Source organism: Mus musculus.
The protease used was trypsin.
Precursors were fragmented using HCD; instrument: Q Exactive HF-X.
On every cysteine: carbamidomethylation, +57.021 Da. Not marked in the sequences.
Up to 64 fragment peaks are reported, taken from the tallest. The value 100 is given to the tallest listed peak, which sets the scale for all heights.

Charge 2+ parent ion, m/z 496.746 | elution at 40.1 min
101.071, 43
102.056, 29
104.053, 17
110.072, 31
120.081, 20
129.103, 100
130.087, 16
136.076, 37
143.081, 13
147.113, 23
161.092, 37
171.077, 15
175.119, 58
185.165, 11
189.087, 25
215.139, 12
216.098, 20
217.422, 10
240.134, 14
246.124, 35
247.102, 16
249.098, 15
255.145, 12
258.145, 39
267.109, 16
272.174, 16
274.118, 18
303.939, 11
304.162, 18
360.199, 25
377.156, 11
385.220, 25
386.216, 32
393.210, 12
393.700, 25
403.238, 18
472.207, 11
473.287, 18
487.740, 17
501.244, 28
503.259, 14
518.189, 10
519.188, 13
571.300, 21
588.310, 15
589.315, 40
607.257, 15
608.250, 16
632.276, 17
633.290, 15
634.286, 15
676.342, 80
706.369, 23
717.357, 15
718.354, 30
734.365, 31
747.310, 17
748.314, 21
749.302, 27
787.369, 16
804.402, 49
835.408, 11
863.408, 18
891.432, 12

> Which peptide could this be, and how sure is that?
TSQSWVER [firm, 99%]

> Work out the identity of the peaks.
175.119  y1 +R
304.162  y2 +E
589.315  y4 +WV
676.342  y5 +S
804.402  y6 +Q
891.432  y7 +S
189.087  b2 +TS
385.220  y3-H2O
571.300  y4-H2O
787.369  y6-NH3
393.700  y6-H2O²⁺
171.077  b2-H2O
161.092  a2
487.740  prec-H2O²⁺
501.244  internal QSWV
101.071  immonium Q
102.056  immonium E

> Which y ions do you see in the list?
y1, y2, y4, y5, y6 and y7.